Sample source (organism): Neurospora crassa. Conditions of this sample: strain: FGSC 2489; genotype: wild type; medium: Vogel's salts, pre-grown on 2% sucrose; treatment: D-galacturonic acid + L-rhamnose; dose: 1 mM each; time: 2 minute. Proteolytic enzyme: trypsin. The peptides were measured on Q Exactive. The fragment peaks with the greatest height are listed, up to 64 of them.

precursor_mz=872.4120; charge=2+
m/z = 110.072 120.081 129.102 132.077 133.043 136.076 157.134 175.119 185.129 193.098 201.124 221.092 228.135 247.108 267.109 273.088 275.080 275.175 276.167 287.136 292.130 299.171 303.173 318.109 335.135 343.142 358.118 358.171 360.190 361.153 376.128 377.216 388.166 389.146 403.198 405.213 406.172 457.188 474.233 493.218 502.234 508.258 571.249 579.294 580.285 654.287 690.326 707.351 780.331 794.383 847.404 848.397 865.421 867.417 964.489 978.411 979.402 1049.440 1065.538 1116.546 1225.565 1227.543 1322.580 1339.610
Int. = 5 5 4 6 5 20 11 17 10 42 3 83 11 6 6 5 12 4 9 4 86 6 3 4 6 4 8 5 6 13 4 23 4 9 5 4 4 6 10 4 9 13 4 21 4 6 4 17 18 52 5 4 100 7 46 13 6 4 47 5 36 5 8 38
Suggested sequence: GYALNC[Carbamidomethyl]TVASQAMTTR 99%
PTMs: carbamidomethylation on C6
Elemental formula: C71H118N22O25S2
Precursor mass error: +0.8 ppm
Bond coverage: 14 of 15
Species: Neurospora crassa
Stretches of unproven order: G1-Y2
Interpreted peaks: 133.043 = imm(C(cam)) | 136.076 = imm(Y) | 157.134 = internal AL-CO | 175.119 = y1+ | 185.129 = internal AL | 193.098 = a2+ | 201.124 = internal TV | 221.092 = b2+ | 228.135 = internal LN | 275.080 = internal NC[Carbamidomethyl] | 276.167 = y2+ | 287.136 = internal ASQ | 292.130 = b3+ | 299.171 = internal ALN | 343.142 = internal C[Carbamidomethyl]TV-H2O | 358.118 = internal NC[Carbamidomethyl]T-H2O | 358.171 = internal ASQA | 360.190 = y3-NH3+ | 361.153 = internal C[Carbamidomethyl]TV | 376.128 = internal NC[Carbamidomethyl]T | 377.216 = y3+ | 388.166 = internal LNC[Carbamidomethyl] | 405.213 = b4+ | 474.233 = y9-NH3++ | 502.234 = b5-NH3+ | 508.258 = y4+ | 579.294 = y5+ | 690.326 = y6-NH3+ | 707.351 = y6+ | 780.331 = b7+ | 794.383 = y7+ | 847.404 = y8-H2O+ | 848.397 = y8-NH3+ | 865.421 = y8+ | 964.489 = y9+ | 1065.538 = y10+ | 1225.565 = y11+ | 1322.580 = y12-NH3+ | 1339.610 = y12+